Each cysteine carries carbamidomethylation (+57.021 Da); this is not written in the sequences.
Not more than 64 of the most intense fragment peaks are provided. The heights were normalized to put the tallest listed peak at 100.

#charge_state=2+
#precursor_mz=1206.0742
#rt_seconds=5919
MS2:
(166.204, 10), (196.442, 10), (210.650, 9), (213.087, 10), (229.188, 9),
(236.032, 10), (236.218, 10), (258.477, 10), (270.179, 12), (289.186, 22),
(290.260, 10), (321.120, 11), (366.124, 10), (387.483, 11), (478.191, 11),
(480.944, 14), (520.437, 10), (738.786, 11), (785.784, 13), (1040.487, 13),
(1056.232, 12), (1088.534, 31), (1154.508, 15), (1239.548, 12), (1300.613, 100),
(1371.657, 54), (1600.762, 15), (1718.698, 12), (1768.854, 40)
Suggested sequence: LGVEDEPATQAPDWNEELQAAK
Confidence: fairly high, 90%
Next best: -
PTMs: none | Formula: C104H159N27O39 | Calculated mass: 2410.1288 Da | Bond coverage: 7 of 21 | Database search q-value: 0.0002 | From protein: Clustered mitochondria protein homolog (si:ch211-166a6.5, A0A671VX12) | Location: 336-357 | Measured neutral mass: 2410.134 Da | Order not fixed by the main ion series: L1-V3, E4-E6, P7-A8, T9-Q10, P12-D13, W14-Q19, A20-K22
Explained peaks: 213.087: PD internal; 270.179: b3; 289.186: y3; 1040.487: b10; 1088.534: y9; 1300.613: y11; 1371.657: y12; 1600.762: y14; 1768.854: y16

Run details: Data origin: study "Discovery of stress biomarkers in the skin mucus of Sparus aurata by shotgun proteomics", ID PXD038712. The sample material stems from Sparus aurata. The sample: material: skin mucus; treatment: hypoxia. For digestion, trypsin was used. Instrument of acquisition: Q Exactive.